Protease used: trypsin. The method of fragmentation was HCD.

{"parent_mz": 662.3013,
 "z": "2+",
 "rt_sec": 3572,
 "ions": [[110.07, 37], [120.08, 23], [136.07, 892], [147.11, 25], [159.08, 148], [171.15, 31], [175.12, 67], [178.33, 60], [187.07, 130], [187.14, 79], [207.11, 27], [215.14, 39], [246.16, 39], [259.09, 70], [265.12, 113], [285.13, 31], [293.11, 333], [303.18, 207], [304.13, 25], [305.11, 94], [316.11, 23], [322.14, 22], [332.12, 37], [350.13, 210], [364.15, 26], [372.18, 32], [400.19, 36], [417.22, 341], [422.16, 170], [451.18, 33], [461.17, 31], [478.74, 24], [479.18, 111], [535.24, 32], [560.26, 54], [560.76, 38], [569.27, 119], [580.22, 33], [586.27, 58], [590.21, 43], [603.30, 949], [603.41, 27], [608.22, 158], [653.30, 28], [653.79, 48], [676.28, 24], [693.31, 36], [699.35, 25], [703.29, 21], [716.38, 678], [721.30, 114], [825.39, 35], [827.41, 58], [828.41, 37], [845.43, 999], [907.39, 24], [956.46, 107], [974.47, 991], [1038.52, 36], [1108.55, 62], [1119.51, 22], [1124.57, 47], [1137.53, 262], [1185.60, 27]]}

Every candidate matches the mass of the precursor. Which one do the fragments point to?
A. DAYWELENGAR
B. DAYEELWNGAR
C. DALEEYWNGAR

B, namely DAYEELWNGAR.

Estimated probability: 99%
Peak labels:
845.43  y7
974.47  y8
603.30  y5
136.07  Y immonium
716.38  y6
417.22  y4
293.11  internal YE
1137.53  y9
350.13  b3
303.18  y3
422.16  internal YEE
608.22  b5
159.08  a2
187.07  b2
569.27  y9^2
721.30  b6
265.12  internal YE-CO
479.18  b4
956.46  y8-H2O
259.09  internal EE
175.12  y1
586.27  y5-NH3
827.41  y7-H2O
560.26  y9-H2O^2
653.79  precursor-NH3^2
590.21  b5-H2O
246.16  y2
560.76  y9-NH3^2
828.41  y7-NH3
332.12  b3-H2O
693.31  a6
400.19  y4-NH3
451.18  a4
580.22  a5
535.24  internal YEEL
372.18  internal EEL
461.17  b4-H2O
653.30  precursor-H2O^2
364.15  internal AYE
699.35  y6-NH3
907.39  b7
478.74  y8-H2O^2
322.14  a3
703.29  b6-H2O